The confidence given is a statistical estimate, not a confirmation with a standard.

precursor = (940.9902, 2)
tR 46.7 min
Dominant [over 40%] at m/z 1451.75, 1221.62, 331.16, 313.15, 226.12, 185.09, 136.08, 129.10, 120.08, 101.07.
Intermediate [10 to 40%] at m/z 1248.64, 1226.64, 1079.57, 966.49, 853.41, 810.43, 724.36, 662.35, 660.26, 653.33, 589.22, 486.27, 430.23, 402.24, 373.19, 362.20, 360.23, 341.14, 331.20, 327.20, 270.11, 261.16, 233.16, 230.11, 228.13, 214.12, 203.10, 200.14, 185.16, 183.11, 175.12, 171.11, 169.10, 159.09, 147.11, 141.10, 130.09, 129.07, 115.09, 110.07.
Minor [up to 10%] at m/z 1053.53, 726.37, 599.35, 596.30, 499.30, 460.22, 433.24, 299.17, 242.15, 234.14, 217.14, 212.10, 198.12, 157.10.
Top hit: unidentified
Observed mass: 1879.966 Da

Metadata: This one is from Prorocentrum donghaiense. Conditions of this sample: material: cells (field phytoplankton); setting: coastal sea, dinoflagellate bloom area; extract: tryptic peptides, high-pH reversed-phase fraction. Digestion protease: trypsin. Measured on Q Exactive HF (HCD).